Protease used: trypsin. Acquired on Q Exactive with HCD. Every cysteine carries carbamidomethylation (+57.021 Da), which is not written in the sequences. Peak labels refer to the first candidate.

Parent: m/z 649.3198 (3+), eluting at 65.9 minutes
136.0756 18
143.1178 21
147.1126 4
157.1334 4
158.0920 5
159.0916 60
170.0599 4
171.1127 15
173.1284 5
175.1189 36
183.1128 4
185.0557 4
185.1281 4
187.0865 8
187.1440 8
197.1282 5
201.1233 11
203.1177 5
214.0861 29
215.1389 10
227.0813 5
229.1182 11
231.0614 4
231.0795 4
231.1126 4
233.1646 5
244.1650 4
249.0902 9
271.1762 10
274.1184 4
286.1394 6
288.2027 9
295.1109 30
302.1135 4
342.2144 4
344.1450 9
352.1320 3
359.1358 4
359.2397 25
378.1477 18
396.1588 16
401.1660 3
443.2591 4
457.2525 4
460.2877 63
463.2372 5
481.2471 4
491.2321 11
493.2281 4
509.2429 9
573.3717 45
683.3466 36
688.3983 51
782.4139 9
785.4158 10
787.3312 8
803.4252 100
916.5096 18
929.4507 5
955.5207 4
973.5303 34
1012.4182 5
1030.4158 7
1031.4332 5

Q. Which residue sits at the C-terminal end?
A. Arginine (R)

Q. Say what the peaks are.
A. y_1 = 175.1189 | y_2 = 288.2027 | y_3 = 359.2397 | y_4 = 460.2877 | y_5 = 573.3717 | y_6 = 688.3983 | y_7 = 803.4252 | y_8 = 916.5096 | y_9 = 973.5303 | b_2 = 295.1109 | b_3 = 396.1588 | b_4 = 509.2429 | b_6 = 787.3312 | y_1-NH3 = 158.0920 | y_2-NH3 = 271.1762 | y_3-NH3 = 342.2144 | y_4-NH3 = 443.2591 | y_7-H2O = 785.4158 | y_9-H2O = 955.5207 | b_2-CH4SO = 231.1126 | b_3-H2O = 378.1477 | b_4-H2O = 491.2321 | b_8-H2O = 1012.4182 | a_4 = 481.2471 | internal GL-CO = 143.1178 | internal AL-CO = 157.1334 | internal GL = 171.1127 | internal AL = 185.1281 | internal TI-CO = 187.1440 | internal TI-H2O = 197.1282 | internal LD-CO = 201.1233 | internal TI = 215.1389 | internal LD = 229.1182 | internal DD = 231.0614 | internal M[+15.9949]T-H2O = 231.0795 | internal M[+15.9949]T = 249.0902 | internal DW-CO = 274.1184 | internal GLD = 286.1394 | internal DW = 302.1135 | internal LDD = 344.1450 | internal DWG = 359.1358 | internal GLDD = 401.1660 | internal TIYD = 493.2281 | imm. Y = 136.0756 | imm. W = 159.0916

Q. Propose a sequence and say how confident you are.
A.
1) FM[+15.9949]TIYDWGLDDLTALR (0.99)

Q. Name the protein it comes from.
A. TldD/PmbA family protein, putative (COPRO5265_0060, B5Y6N5, Coprothermobacter proteolyticus), residues 265 to 280.

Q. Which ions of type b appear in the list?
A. b2, b3, b4 and b6.